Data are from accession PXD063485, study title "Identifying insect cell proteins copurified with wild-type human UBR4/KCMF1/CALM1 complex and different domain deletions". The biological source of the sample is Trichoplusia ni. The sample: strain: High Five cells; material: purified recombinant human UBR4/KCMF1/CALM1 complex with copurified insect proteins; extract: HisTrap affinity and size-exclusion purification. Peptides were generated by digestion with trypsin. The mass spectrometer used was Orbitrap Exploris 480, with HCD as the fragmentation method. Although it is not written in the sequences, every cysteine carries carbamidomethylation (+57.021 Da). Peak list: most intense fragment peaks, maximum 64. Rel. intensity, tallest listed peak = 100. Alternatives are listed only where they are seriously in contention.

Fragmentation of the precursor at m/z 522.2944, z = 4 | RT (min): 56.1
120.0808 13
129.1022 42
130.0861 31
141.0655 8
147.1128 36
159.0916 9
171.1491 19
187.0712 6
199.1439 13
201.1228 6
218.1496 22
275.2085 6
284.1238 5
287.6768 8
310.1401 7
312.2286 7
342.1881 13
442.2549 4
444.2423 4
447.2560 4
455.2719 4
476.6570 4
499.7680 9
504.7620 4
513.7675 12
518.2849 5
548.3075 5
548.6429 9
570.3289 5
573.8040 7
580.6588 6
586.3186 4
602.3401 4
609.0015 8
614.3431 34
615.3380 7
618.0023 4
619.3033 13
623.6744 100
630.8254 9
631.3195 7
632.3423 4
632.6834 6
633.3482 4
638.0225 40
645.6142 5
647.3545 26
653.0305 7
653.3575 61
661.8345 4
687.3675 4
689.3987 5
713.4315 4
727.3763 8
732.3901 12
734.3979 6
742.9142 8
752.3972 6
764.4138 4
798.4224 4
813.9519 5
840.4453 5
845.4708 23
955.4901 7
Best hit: ANRLFTTARDNIIRPEAK
Confidence: 99%
Molecular formula: C90H152N30O27
Monoisotopic mass: 2085.1443 Da
Precursor error: +2.0 ppm
Backbone bonds with an ion: 10 of 17
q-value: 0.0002
From protein: Kinesin-like protein (LOC113498683, A0A7E5W254)
Location: 455-472
Organism: Trichoplusia ni
Observed mass: 2085.148 Da
Ions assigned: Imm-F (120.0808), y1-H2O (129.1022), y1-NH3 (130.0861), y1 (147.1128), y2-NH3 (201.1228), y2 (218.1496), b3 (342.1881), y4 (444.2423), b4 (455.2719), b14³⁺ (548.3075), b14³⁺ 13C (548.6429), b10²⁺ (573.8040), b15³⁺ (580.6588), b5 (602.3401), b16³⁺ (623.6744), b11²⁺ (630.8254), y11-NH3²⁺ (633.3482), b17³⁺ (647.3545), b12²⁺ (687.3675), y6 (713.4315), y13-NH3²⁺ (734.3979), y13²⁺ (742.9142)